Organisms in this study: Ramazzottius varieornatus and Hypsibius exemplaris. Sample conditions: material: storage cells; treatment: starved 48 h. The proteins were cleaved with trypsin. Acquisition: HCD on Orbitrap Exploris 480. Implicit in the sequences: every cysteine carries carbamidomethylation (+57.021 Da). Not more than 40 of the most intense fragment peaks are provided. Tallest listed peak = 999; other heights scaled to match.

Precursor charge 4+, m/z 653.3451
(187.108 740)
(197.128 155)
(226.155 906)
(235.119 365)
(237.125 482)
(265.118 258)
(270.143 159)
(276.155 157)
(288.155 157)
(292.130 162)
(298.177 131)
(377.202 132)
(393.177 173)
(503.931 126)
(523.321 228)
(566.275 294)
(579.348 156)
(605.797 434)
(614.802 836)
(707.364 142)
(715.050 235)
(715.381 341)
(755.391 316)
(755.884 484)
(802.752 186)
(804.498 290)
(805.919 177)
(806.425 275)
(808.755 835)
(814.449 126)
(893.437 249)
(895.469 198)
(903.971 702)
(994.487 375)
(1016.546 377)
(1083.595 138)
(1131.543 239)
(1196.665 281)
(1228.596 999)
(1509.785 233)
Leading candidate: SVTYQPKPVTPALPHTTTQWTEK
Conf.: 0.99
Could also be: -
Molecular formula: C119H184N30O36; Theoretical neutral mass: 2609.3490 Da; Explained intensity: 80%; Backbone bonds with an ion: 12 of 22; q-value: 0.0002; Source protein: Vitellogenin (RvY_01073-1, A0A1D1UL42); Residues: 1093-1115; Neutral mass: 2609.351 Da
Peak assignments: {"1228.596": "y10", "226.155": "int(PK)", "614.802": "y10^2", "808.755": "y21^3", "187.108": "b2", "903.971": "y16^2", "237.125": "int(TY-28)", "605.797": "y10-18^2", "1016.546": "y18^2", "994.487": "y8", "235.119": "int(PH)", "755.391": "y13^2", "566.275": "y9^2", "806.425": "y14^2+i", "265.118": "int(TY)", "893.437": "y7", "1131.543": "y9", "523.321": "int(PKPVT)", "805.919": "y14^2", "393.177": "int(TYQ)", "292.130": "int(YQ)", "270.143": "b3-18", "276.155": "y2", "288.155": "b3", "579.348": "int(PVTPAL)", "197.128": "int(PV)", "377.202": "y3", "298.177": "int(PVT)", "503.931": "y13^3"}